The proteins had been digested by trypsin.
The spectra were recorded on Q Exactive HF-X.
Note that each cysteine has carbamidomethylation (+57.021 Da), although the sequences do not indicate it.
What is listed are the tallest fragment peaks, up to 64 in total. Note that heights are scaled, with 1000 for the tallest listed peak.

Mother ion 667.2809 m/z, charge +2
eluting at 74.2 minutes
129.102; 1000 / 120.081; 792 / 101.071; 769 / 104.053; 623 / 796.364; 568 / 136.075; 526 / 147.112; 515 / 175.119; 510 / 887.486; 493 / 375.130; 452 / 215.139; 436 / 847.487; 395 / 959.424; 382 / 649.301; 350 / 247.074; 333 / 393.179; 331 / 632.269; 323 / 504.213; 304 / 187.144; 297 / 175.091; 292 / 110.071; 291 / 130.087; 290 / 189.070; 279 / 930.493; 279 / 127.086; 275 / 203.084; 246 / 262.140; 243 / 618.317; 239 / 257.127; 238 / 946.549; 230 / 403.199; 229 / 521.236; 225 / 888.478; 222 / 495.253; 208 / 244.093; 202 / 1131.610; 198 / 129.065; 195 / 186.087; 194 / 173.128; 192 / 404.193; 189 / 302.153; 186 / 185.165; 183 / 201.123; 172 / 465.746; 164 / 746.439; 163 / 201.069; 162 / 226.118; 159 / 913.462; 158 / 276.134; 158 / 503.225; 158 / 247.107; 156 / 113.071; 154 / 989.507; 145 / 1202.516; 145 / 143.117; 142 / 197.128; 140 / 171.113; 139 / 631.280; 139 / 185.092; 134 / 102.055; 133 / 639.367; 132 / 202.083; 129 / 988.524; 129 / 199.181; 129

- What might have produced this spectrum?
  MDQYFQQMDK (prob. 99%)

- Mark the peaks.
  - y_1-H2O, 129.102
- immonium F, 120.081
- immonium Q, 101.071
- immonium M, 104.053
- y_6, 796.364
- immonium Y, 136.075
- y_1, 147.112
- b_3, 375.130
- y_7, 959.424
- y_5, 649.301
- b_2, 247.074
- y_3, 393.179
- y_5-NH3, 632.269
- y_4-NH3, 504.213
- y_1-NH3, 130.087
- y_2, 262.140
- y_4, 521.236
- int. FQQ, 404.193
- y_4-H2O, 503.225
- y_9, 1202.516
- y_5-H2O, 631.280

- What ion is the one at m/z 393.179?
  m/z 393.179 represents y_3, namely the last 3 residues (MDK), charge 1+.

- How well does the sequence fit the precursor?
  With a calculated m/z of 667.2812, the error comes to -0.5 ppm.

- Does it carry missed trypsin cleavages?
  No missed cleavages.

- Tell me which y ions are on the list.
  y1, y2, y3, y4, y5, y6, y7 and y9.